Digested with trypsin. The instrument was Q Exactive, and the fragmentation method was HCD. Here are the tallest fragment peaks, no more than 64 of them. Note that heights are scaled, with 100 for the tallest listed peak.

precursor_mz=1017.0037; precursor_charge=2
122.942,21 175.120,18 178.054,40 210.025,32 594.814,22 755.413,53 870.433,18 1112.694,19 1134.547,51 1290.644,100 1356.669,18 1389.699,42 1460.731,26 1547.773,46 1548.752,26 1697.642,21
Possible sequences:
1) SQGNVSAVGVTYDGHTALTR | fairly confident, 90%
Elemental formula: C85H137N27O31; Error: -2.2 ppm; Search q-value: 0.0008; Precursor neutral mass: 2031.993 Da; Cleavage: one end was not made by the enzyme; Order not fixed by the main ion series: S1-V5, G9-V10, T11-Y12, G14-T19
Ions assigned: 1290.644 = y12; 755.413 = y7; 1134.547 = y10; 1547.773 = y15; 1389.699 = y13; 1460.731 = y14; 175.120 = y1; 870.433 = y8